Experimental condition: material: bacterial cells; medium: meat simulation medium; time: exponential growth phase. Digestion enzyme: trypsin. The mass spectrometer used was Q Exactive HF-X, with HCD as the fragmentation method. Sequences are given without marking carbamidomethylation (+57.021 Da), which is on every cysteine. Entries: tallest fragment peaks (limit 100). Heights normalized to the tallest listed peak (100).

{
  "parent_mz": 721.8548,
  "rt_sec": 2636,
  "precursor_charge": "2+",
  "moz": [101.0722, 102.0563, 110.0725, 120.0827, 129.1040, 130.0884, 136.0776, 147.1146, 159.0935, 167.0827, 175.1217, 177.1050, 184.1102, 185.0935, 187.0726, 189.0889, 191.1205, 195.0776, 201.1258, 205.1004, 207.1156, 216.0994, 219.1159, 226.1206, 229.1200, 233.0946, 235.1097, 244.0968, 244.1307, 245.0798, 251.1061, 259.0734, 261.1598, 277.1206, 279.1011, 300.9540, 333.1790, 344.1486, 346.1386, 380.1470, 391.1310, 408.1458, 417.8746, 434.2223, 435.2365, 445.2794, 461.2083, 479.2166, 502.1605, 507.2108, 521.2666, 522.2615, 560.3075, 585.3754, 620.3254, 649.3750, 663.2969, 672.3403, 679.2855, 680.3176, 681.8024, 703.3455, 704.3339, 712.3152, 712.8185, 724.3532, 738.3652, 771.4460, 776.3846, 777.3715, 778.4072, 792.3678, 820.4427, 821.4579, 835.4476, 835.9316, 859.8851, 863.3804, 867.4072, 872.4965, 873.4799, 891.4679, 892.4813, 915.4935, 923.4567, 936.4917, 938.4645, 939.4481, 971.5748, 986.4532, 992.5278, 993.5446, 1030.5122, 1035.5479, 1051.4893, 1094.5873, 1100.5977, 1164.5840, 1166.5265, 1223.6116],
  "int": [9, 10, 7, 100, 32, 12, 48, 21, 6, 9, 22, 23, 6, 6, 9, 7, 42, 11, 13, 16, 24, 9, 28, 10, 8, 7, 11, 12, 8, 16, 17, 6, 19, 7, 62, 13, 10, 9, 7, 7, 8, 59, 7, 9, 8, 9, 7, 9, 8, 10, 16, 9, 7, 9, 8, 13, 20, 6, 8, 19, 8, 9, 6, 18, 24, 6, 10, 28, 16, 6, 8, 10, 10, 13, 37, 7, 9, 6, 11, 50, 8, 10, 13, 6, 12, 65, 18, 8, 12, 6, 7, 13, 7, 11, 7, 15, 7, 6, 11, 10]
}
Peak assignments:
| m/z | ion |
|---|---|
| 175.12 | y1+ |
| 435.24 | y3+ |
| 649.38 | y5+ |
| 778.41 | y6+ |
| 835.45 | y7+ |
| 936.49 | y8+ |
| 1035.55 | y9+ |
| 1164.58 | y10+ |
| 279.10 | b2+ |
| 408.15 | b3+ |
| 507.21 | b4+ |
| 585.38 | y5-CH4SO+ |
| 771.45 | y7-CH4SO+ |
| 1100.60 | y10-CH4SO+ |
| 251.11 | a2+ |
| 380.15 | a3+ |
| 479.22 | a4+ |
| 344.15 | DEV internal |
| 102.06 | immonium E |
| 136.08 | immonium Y |
Ranking: {"YDEVTGETILM(ox)R": "99%"}
Chemical formula: C61H99N15O23S
Bond coverage: 8 of 11
From protein: Aspartyl/glutamyl-tRNA(Asn/Gln) amidotransferase subunit B (gatB, A0AAW9JTS0)
Protein positions: 249-260